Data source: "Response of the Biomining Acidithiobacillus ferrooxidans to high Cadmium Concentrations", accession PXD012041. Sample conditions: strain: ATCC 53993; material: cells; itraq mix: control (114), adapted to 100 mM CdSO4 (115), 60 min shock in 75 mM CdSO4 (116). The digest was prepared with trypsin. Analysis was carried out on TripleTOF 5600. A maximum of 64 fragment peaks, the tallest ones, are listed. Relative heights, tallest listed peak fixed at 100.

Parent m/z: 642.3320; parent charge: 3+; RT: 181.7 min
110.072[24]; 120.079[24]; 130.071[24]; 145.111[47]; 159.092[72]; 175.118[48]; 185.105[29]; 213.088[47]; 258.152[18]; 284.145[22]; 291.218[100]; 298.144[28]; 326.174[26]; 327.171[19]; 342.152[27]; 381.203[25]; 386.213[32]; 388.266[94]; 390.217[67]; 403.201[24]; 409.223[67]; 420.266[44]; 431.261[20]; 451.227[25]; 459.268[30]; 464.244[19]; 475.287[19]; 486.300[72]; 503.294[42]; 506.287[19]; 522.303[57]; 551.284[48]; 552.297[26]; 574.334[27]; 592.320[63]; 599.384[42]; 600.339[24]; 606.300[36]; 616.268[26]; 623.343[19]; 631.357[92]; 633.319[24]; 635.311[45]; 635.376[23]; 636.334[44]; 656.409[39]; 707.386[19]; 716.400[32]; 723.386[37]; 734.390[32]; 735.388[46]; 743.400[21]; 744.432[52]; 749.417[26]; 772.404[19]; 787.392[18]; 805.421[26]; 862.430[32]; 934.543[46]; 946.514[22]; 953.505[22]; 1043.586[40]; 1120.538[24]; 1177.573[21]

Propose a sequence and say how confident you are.
[+144.1021]-ILDLGC[+45.9877]GEGELLAYLR
Confidence in the match: firm, 99%

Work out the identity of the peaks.
- b3, 486.300
- y4, 522.303
- y1, 175.118
- y8, 934.543
- y11^2, 635.311
- p-H2O^3, 636.334
- b4, 599.384
- b5, 656.409
- b7, 862.430
- b6, 805.421
- y10-NH3^2, 552.297
- y5, 635.376
- b6-H2O, 787.392

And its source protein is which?
Methionine biosynthesis protein MetW (metW, A0A2W1KK23), residues 20 to 35; number of other genes with the same peptide: 1.

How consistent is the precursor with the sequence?
Theoretical m/z = 642.3379, thus error = -9.2 ppm.